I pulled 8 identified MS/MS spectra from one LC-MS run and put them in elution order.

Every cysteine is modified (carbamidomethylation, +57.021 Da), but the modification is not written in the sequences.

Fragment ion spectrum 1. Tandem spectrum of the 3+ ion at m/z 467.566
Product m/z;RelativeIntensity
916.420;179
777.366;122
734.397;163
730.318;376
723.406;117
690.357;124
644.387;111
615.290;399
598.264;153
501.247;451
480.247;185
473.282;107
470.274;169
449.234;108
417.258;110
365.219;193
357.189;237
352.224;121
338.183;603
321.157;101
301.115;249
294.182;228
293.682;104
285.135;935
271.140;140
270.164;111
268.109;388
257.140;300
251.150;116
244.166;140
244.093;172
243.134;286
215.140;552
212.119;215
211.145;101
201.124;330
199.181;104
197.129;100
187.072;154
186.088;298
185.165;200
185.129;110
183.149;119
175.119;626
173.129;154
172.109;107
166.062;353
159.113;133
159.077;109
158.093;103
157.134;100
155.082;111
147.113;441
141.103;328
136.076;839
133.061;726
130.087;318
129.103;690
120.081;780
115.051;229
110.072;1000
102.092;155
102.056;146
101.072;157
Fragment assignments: 102.056 [Imm-E]; 136.076 [Imm-Y]; 158.093 [y_1-NH3+]; 175.119 [y_1+]; 215.140 [a_2+]; 243.134 [b_2+]; 321.157 [y_2-NH3+]; 338.183 [y_2+]; 501.247 [y_3+]; 598.264 [y_4-NH3+]; 615.290 [y_4+]; 730.318 [y_5+]; 916.420 [y_7+]
Candidate sequences:
1) LEK(gg)SVDNYYR (99%)

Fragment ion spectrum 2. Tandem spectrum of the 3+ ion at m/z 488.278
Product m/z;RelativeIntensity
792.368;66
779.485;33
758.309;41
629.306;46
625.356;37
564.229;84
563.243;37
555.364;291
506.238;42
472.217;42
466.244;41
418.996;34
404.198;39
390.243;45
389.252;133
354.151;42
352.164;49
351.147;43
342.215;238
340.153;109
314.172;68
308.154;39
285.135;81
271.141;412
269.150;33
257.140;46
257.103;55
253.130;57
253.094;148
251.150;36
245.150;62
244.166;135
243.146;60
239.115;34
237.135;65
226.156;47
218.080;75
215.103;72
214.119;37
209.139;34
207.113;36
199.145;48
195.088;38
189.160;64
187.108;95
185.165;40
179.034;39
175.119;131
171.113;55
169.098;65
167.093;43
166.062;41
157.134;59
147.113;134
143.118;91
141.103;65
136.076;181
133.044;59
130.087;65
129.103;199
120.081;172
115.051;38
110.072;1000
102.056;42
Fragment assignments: 110.072 [Imm-H]; 175.119 [y_1+]; 214.119 [b_2+]; 555.364 [y_5+]; 625.356 [y_10++]
Candidate sequences:
1) VNSK(gg)DHIPALVR (90%)
Likely interfering peptide: HDVM(ox)AHVHTFGHCCPK (4+), giving 147.113 [y_1+]; 244.166 [y_2+]; 253.094 [b_2+]; 352.164 [b_3+]; 404.198 [y_3+]; 564.229 [y_4+]; 758.309 [y_6+]

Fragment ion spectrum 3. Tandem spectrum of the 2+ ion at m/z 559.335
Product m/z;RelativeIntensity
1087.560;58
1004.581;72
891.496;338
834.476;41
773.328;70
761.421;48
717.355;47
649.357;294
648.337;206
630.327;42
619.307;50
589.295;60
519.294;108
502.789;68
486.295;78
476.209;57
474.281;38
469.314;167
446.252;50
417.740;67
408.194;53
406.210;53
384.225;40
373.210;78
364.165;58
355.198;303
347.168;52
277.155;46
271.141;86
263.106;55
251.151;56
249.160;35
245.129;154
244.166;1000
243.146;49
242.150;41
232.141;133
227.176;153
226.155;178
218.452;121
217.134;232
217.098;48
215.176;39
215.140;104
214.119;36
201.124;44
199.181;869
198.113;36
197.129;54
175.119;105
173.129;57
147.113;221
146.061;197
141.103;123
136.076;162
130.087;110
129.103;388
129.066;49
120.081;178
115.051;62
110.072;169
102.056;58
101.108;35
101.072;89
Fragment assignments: 101.108 [Imm-K]; 102.056 [Imm-E]; 129.103 [y_1-H2O+]; 130.087 [y_1-NH3+]; 136.076 [Imm-Y]; 147.113 [y_1+]; 199.181 [a_2+]; 226.155 [y_2-H2O+]; 227.176 [b_2+]; 244.166 [y_2+]; 249.160 [internal-YL-CO]; 277.155 [internal-YL]; 355.198 [y_3-H2O+]; 373.210 [y_3+]; 406.210 [internal-K(gg)Y]; 446.252 [y_6++]; 469.314 [b_3+]; 486.295 [y_4+]; 502.789 [y_7++]; 519.294 [internal-LK(gg)Y]; 648.337 [internal-K(gg)YLE]; 649.357 [y_5+]; 891.496 [y_6+]; 1004.581 [y_7+]
Candidate sequences:
1) LLK(gg)YLEPK (99%)

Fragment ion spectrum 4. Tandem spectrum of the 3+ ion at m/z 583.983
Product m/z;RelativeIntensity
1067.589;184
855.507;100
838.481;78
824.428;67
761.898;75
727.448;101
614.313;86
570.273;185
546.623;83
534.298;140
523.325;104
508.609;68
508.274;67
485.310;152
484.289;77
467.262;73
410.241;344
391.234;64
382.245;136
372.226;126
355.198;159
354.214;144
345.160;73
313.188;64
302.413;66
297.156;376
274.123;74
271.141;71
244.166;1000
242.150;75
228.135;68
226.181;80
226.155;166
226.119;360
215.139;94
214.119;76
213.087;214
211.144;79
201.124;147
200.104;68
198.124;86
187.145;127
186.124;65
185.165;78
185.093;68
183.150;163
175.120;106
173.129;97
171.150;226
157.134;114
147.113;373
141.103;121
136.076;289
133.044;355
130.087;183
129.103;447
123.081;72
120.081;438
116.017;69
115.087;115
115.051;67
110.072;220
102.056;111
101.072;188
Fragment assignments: 101.072 [Imm-Q]; 129.103 [y_1-H2O+]; 130.087 [y_1-NH3+]; 133.044 [Imm-C(cam)]; 147.113 [y_1+]; 183.150 [a_2+]; 211.144 [b_2+]; 226.155 [y_2-H2O+]; 244.166 [y_2+]; 297.156 [internal-PQA]; 313.188 [internal-QAI]; 345.160 [internal-AIC]; 354.214 [y_3-H2O+]; 355.198 [y_3-NH3+]; 372.226 [y_3+]; 382.245 [a_4+]; 410.241 [b_4+]; 484.289 [internal-QK(gg)I]; 485.310 [y_4+]; 523.325 [b_5+]; 534.298 [y_8++]; 570.273 [internal-PQAIC]; 614.313 [y_9++]; 727.448 [y_5+]; 824.428 [internal-PDQK(gg)IQ]; 838.481 [y_6-NH3+]; 855.507 [y_6+]; 1067.589 [y_8+]
Candidate sequences:
1) IPQAICPDQK(gg)IQPK (99%)

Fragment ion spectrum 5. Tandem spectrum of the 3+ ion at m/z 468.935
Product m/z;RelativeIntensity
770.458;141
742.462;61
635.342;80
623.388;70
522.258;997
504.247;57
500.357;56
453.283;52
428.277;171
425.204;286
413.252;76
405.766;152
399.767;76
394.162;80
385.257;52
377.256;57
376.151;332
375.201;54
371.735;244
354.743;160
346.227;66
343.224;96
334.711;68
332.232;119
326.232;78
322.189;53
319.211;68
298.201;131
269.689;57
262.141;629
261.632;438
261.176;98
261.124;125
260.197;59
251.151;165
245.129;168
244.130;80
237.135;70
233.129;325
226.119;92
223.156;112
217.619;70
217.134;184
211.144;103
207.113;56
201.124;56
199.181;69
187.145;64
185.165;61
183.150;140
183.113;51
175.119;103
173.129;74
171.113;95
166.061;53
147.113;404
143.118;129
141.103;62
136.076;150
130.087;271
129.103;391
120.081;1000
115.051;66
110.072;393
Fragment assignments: 120.081 [Imm-F]; 129.103 [y_1-H2O+]; 130.087 [y_1-NH3+]; 136.076 [Imm-Y]; 143.118 [internal-GL-CO]; 147.113 [y_1+]; 171.113 [internal-GL]; 183.150 [internal-PL-CO]; 211.144 [internal-PL]; 217.134 [a_2+]; 233.129 [internal-PY-CO]; 244.130 [y_2-H2O+]; 245.129 [b_2+]; 261.124 [internal-PY]; 261.632 [y_4++]; 262.141 [y_2+]; 376.151 [internal-PYD]; 413.252 [internal-LK(gg)G]; 425.204 [y_3+]; 453.283 [internal-PLK(gg)]; 504.247 [y_4-H2O+]; 522.258 [y_4+]; 623.388 [internal-PLK(gg)GL]; 635.342 [y_5+]; 742.462 [a_6+]; 770.458 [b_6+]
Candidate sequences:
1) FPLK(gg)GLLPYDK (99%)

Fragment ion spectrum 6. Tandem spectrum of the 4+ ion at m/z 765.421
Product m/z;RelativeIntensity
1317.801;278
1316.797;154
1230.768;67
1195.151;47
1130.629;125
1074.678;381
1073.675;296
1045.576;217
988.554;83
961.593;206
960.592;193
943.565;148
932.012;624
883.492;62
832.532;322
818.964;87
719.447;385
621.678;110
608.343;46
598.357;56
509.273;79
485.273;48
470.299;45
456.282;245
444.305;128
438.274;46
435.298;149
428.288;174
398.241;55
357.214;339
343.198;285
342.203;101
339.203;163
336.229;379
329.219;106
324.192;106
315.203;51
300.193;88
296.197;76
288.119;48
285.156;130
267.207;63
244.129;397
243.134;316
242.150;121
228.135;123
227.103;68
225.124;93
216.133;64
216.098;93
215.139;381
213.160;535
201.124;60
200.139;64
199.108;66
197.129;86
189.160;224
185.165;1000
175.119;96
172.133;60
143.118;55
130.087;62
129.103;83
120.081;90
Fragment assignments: 120.081 [Imm-F]; 175.119 [y_1+]; 215.139 [a_2+]; 225.124 [b_2-H2O+]; 243.134 [b_2+]; 285.156 [internal-GIN]; 288.119 [internal-TEG]; 324.192 [b_3-H2O+]; 342.203 [b_3+]; 398.241 [internal-GINL]; 438.274 [internal-INLP]; 444.305 [y_3+]; 621.678 [y_14+++]; 818.964 [y_12++]; 883.492 [y_13++]; 932.012 [y_14++]; 988.554 [y_15++]; 1045.576 [y_16++]; 1130.629 [y_18++]; 1195.151 [y_19++]
Candidate sequences:
1) ELVLNTEGINLPELFK(gg)YAEVLDLRR (90%)

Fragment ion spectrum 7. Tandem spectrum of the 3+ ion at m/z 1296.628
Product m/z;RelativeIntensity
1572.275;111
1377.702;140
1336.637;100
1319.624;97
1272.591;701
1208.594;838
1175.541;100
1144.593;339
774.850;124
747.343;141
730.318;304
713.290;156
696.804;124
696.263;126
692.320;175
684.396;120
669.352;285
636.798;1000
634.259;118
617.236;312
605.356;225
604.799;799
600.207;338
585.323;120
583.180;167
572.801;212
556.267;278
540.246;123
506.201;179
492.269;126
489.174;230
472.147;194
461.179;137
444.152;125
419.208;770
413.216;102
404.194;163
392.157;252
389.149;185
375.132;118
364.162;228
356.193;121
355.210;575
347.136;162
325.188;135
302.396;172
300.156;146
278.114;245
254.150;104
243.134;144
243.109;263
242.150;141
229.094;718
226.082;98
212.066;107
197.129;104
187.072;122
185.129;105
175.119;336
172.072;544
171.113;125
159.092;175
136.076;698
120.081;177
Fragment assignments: 120.081 [Imm-F]; 136.076 [Imm-Y]; 159.092 [Imm-W]; 171.113 [internal-AV]; 172.072 [b_2+]; 175.119 [y_1+]; 185.129 [internal-AI]; 187.072 [internal-GE]; 212.066 [b_3-NH3+]; 229.094 [b_3+]; 242.150 [internal-QL]; 243.109 [internal-NQ]; 243.134 [internal-IE]; 278.114 [internal-YN]; 300.156 [internal-ELG]; 355.210 [y_3-CH4SO+]; 356.193 [internal-NQL]; 364.162 [a_4+]; 375.132 [b_4-NH3+]; 389.149 [internal-LCD]; 392.157 [b_4+]; 419.208 [y_3+]; 489.174 [b_5-NH3+]; 492.269 [y_4-CH4SO+]; 506.201 [b_5+]; 556.267 [y_4+]; 604.799 [y_10-CH4SO++]; 605.356 [y_5-CH4SO+]; 617.236 [b_6-NH3+]; 634.259 [b_6+]; 636.798 [y_10++]; 669.352 [y_5+]; 692.320 [y_11-NH3++]; 730.318 [b_7-NH3+]; 747.343 [b_7+]; 1175.541 [y_9+]; 1208.594 [y_10-CH4SO+]; 1272.591 [y_10+]
Candidate sequences:
1) NGGYNQLCDIWAVGITAIELGELQPPM(ox)FDLHPM(ox)R (90%)

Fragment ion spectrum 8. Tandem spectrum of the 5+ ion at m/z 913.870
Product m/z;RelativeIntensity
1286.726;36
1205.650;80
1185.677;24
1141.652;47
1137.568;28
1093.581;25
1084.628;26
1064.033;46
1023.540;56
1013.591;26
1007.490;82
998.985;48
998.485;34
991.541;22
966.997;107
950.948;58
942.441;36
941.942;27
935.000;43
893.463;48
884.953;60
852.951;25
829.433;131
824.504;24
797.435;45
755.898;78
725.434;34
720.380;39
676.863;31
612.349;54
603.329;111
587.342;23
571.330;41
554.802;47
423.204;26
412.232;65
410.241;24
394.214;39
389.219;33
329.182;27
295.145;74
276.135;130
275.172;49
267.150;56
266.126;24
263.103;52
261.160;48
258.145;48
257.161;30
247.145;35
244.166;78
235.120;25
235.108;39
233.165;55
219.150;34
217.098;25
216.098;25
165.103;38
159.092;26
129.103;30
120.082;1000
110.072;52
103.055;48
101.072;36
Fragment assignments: 101.072 [Imm-Q]; 110.072 [Imm-H]; 120.082 [Imm-F]; 129.103 [y_1-H2O+]; 159.092 [Imm-W]; 216.098 [internal-SQ]; 219.150 [internal-FV-CO]; 233.165 [internal-IF-CO]; 235.108 [a_2+]; 235.120 [internal-PH]; 247.145 [internal-FV]; 257.161 [y_2-H2O+]; 258.145 [y_2-NH3+]; 261.160 [internal-IF]; 263.103 [b_2+]; 266.126 [internal-QH]; 267.150 [internal-FF-CO]; 275.172 [y_2+]; 276.135 [internal-FQ]; 295.145 [internal-FF]; 329.182 [internal-SQL]; 389.219 [internal-LFQ]; 394.214 [internal-FFV]; 412.232 [y_3+]; 423.204 [internal-FQF]; 554.802 [y_9++]; 571.330 [y_10-CH4SO++]; 603.329 [y_10++]; 612.349 [y_5+]; 676.863 [y_11++]; 720.380 [y_12++]; 725.434 [y_6+]; 755.898 [y_13++]; 797.435 [y_14-CH4SO++]; 824.504 [y_7+]; 829.433 [y_14++]; 884.953 [y_15-NH3++]; 893.463 [y_15++]; 935.000 [y_16-CH4SO++]; 941.942 [b_17-H2O++]; 942.441 [b_17-NH3++]; 950.948 [b_17++]; 966.997 [y_16++]; 991.541 [y_17-CH4SO++]; 998.485 [b_18-H2O++]; 998.985 [b_18-NH3++]; 1007.490 [b_18++]; 1023.540 [y_17++]; 1064.033 [b_19++]; 1137.568 [b_20++]; 1141.652 [y_10-CH4SO+]; 1205.650 [y_10+]
Candidate sequences:
1) FDDGGTSQLLWQHLSSQLIFFVLFQFASFPHM(ox)VLSLHQK (99%)

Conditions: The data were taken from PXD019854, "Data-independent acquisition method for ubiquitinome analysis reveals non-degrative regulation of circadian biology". The material is from Homo sapiens. Sample conditions: strain: U2OS; material: cells; treatment: MG132 (proteasome inhibitor); dose: 10 µM; time: 4 h; medium: DMEM with 10% fetal bovine serum; extract: diGly (K-ε-GG) antibody enrichment; fraction: pool P2. Digestion: trypsin. MS2 spectra: HCD, acquired on Q Exactive.